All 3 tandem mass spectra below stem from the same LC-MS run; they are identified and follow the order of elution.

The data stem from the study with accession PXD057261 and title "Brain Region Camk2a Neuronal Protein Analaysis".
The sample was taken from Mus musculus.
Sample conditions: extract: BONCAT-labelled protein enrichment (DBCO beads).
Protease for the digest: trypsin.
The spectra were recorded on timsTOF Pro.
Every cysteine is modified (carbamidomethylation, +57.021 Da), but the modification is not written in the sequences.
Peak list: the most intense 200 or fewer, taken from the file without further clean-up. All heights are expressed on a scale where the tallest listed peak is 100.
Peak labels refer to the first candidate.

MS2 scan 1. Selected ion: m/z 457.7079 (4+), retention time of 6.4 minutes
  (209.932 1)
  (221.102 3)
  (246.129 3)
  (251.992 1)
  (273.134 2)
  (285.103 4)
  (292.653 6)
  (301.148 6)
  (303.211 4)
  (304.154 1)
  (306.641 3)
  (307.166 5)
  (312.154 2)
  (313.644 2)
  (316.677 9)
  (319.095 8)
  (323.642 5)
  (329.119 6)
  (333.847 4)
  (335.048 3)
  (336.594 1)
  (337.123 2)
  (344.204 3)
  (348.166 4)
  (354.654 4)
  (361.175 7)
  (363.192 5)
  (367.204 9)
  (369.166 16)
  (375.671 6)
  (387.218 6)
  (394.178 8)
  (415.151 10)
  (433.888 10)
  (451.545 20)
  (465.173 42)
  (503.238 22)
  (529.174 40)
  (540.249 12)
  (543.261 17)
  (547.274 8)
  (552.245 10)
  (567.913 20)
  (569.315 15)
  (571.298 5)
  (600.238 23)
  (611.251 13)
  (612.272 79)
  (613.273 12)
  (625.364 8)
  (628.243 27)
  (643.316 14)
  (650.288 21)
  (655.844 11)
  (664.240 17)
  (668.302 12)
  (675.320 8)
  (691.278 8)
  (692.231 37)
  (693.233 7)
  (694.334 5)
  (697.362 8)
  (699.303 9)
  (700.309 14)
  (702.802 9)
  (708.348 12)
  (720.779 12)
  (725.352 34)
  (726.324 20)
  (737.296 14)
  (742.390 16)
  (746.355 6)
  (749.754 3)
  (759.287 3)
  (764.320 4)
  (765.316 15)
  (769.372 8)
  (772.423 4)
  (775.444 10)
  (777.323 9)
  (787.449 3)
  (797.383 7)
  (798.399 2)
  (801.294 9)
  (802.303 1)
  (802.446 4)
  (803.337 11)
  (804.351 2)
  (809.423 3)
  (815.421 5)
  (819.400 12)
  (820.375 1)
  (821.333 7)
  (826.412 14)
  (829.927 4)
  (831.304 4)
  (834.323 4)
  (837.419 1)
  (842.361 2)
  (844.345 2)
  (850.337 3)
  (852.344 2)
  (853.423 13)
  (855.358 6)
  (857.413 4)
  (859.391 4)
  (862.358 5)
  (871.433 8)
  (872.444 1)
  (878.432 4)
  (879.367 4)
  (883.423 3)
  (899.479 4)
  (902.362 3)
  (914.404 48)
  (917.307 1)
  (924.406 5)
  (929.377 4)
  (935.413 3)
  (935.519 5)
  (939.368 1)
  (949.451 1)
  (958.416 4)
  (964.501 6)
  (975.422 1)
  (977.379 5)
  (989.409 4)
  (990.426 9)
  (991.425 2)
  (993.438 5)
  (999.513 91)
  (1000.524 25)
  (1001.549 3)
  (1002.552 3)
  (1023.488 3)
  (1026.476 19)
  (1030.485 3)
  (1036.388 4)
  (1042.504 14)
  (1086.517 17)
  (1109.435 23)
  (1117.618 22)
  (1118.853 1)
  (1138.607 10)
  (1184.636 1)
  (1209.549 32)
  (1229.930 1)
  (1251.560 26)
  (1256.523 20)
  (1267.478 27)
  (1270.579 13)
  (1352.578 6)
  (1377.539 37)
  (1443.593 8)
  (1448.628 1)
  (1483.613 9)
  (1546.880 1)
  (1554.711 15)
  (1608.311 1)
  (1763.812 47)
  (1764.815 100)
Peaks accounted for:
999.513	y8
914.404	precursor++
465.173	b4-CH4SO
529.174	b4
692.231	b5
1000.524	y8 iso1
664.240	a5
720.779	b11++
433.888	y10+++
415.151	b6++
777.323	b12++
693.233	b5 iso1
977.379	b8-CH4SO
307.166	y5-H2O++
333.847	y8+++
285.103	b2
221.102	b2-CH4SO
787.449	y6
Match: HM(+15.99)EDYHPDRQDIQK
Confidence in the match: 90%
Elemental formula: C76H114N24O27S

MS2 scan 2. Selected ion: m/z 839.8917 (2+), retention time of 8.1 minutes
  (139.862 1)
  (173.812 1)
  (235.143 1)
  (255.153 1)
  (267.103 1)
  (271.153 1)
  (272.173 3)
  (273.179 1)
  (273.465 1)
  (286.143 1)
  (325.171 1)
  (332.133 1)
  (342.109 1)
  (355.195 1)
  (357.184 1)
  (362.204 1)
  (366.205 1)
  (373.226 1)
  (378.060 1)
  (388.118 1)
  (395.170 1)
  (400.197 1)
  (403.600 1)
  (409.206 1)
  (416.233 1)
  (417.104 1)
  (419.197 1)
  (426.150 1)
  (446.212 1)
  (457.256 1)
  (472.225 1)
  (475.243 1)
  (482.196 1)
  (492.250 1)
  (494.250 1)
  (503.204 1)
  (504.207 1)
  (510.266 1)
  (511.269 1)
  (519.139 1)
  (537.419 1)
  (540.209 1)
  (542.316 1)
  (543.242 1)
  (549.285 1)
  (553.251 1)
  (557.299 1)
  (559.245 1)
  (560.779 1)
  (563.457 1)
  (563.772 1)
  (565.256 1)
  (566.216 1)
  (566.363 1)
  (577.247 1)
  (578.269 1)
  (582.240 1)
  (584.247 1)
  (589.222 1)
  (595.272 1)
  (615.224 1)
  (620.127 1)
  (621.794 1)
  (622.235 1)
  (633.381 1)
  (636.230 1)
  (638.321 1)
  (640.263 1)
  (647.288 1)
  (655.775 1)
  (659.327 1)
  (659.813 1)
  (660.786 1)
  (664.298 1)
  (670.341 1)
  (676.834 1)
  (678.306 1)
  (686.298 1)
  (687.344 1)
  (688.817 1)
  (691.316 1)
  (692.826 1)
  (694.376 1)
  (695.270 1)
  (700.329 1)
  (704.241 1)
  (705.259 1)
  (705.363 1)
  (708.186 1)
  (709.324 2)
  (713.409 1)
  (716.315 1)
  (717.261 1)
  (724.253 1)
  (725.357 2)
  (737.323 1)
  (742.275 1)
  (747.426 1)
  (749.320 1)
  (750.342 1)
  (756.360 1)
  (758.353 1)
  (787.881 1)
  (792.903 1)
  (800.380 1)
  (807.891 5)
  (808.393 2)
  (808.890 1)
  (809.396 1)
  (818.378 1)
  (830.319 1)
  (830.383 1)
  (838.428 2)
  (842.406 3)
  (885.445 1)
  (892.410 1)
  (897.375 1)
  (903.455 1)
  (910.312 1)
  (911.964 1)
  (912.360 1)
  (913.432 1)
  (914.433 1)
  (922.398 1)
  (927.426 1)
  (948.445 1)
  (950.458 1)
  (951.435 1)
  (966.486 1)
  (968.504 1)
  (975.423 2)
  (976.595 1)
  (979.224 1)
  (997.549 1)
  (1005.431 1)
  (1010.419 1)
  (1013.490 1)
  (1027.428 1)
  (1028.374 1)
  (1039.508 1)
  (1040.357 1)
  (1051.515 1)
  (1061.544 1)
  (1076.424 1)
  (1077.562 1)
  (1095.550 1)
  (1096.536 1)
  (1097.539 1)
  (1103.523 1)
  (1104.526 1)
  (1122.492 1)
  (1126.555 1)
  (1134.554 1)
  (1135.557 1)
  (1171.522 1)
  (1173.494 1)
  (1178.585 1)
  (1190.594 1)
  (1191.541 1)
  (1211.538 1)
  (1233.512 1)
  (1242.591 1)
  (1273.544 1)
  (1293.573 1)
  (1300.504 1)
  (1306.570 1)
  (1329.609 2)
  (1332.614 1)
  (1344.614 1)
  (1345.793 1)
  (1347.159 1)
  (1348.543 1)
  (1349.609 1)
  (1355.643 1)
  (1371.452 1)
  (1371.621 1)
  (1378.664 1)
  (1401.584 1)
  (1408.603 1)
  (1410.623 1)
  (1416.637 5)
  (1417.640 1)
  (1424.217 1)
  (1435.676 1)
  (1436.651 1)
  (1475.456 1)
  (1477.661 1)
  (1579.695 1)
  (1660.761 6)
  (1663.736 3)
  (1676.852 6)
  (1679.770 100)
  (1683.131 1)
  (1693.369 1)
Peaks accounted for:
1416.637	y12
807.891	precursor-CH4SO++
808.393	precursor-CH4SO++ iso1
725.357	y6
1329.609	y11
1579.695	y13
638.321	y5
1242.591	y10
1095.550	y9
808.890	precursor-CH4SO++ iso2
1417.640	y12 iso1
510.266	y4
475.243	y8-NH3++
621.794	y10++
1306.570	b11
511.269	y4 iso1
1371.621	b12-CH4SO
584.247	b5
695.270	b6-H2O
1178.585	y10-CH4SO
419.197	b4-H2O
966.486	y8
492.250	y4-H2O
355.195	y3-H2O
235.143	a2
Match: VYSSM(+15.99)EQLSQHEPK
Confidence in the match: 90%
Elemental formula: C71H111N19O26S

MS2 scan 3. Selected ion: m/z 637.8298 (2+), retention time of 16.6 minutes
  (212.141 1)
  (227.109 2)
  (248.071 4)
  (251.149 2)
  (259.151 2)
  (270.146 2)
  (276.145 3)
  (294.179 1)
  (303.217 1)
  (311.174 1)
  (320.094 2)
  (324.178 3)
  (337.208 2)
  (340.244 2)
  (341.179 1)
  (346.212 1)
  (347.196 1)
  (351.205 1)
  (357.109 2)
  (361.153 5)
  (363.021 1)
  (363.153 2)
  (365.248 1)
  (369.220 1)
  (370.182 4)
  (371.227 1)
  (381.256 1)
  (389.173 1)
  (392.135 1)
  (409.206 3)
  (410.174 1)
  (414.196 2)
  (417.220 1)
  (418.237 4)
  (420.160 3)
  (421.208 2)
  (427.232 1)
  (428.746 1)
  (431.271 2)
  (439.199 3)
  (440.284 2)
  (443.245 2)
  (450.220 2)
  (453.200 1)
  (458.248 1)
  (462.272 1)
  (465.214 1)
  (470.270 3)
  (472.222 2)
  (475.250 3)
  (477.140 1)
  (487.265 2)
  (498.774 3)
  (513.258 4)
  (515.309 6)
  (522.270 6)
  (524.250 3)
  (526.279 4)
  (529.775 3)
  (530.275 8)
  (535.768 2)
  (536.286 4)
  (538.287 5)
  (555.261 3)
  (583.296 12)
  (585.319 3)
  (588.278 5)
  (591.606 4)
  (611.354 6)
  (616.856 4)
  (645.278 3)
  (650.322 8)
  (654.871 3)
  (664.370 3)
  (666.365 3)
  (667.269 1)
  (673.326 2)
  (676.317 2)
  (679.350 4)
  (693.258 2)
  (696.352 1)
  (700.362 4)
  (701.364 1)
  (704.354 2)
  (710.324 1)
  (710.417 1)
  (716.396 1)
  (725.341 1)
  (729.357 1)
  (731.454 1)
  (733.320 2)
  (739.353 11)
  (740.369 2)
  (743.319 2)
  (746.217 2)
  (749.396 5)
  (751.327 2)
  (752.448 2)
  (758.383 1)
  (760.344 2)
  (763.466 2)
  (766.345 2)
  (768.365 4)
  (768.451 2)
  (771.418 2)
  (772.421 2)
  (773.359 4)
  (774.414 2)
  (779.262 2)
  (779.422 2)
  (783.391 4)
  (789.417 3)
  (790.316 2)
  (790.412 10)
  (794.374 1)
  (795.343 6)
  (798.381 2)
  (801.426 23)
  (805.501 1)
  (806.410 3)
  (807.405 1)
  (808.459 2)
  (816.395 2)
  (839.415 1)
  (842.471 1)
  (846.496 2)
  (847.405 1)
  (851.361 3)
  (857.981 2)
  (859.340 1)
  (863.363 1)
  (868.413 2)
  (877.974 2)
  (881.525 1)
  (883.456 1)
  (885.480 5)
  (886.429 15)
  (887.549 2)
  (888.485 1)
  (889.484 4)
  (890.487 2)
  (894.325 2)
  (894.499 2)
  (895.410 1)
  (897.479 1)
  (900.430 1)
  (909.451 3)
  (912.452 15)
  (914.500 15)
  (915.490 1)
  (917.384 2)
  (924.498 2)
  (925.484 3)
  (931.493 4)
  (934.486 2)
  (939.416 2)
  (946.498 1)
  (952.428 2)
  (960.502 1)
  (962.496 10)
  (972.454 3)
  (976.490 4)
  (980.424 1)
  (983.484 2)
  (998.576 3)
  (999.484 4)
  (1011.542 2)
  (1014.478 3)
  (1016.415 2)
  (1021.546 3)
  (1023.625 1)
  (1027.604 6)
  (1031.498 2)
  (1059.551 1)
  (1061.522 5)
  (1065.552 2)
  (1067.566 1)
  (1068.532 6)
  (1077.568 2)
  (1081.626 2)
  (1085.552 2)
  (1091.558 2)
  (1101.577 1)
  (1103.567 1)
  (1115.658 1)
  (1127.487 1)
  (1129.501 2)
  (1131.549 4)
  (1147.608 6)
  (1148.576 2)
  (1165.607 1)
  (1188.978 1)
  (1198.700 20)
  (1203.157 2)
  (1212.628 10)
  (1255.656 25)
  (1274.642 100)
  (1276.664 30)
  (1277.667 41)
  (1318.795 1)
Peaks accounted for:
801.426	y6
914.500	y7
886.429	b7
739.353	b6
1027.604	y8
361.153	b3
248.071	b2
370.182	b6++
585.319	y9-H2O++
324.178	y5-NH3++
664.370	y5
868.413	b7-H2O
897.479	y7-NH3
371.227	y3-H2O
Match: SCLLHQFIEK
Confidence in the match: 90%
Elemental formula: C57H91N15O16S